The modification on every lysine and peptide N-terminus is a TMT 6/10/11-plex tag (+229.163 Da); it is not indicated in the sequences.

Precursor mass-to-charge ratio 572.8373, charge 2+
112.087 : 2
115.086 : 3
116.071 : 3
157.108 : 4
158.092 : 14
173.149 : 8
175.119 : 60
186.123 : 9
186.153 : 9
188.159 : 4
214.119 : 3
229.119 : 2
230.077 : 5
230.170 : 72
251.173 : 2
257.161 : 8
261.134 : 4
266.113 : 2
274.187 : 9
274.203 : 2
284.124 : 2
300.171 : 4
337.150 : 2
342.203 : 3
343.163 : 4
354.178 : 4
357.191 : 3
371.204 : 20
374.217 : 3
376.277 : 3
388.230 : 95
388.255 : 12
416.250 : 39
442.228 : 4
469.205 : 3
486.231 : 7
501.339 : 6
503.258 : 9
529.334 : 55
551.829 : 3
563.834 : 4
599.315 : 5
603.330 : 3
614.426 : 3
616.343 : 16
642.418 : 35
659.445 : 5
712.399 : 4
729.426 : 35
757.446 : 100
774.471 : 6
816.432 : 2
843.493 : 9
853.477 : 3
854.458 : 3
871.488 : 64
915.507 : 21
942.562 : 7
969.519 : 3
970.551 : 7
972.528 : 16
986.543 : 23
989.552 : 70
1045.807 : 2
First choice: WLLDNVR
Est. probability: 80%
Other candidates: WILDNVR, probability 20%
Precursor neutral mass: 1143.660 Da
What each peak is for the first candidate: 112.09: imm(R-NH3), 157.11: y1-H2O, 158.09: y1-NH3, 175.12: y1, 186.12: int. NV-CO, 214.12: int. NV, 229.12: int. LD, 230.08: int. DN, 230.17: tag ion, 257.16: y2-NH3, 274.19: y2, 342.20: int. LLD, 343.16: int. LDN, 371.20: y3-NH3, 388.23: y3, 388.26: a1, 416.25: b1, 442.23: int. LDNV, 486.23: y4-NH3, 501.34: a2, 503.26: y4, 529.33: b2, 563.83: precursor-H2O++, 599.32: y5-NH3, 614.43: a3, 616.34: y5, 642.42: b3, 712.40: y6-NH3, 729.43: y6, 757.45: b4, 843.49: a5, 853.48: b5-H2O, 854.46: b5-NH3, 871.49: b5, 942.56: a6, 970.55: b6

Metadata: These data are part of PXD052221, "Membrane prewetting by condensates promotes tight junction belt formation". Sample origin: Canis lupus familiaris. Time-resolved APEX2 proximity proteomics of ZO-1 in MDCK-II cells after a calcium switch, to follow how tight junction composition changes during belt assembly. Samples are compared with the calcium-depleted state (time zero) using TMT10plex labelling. Conditions of this sample: strain: MDCK-II. The protease used was trypsin. The instrument used was Orbitrap Fusion Lumos.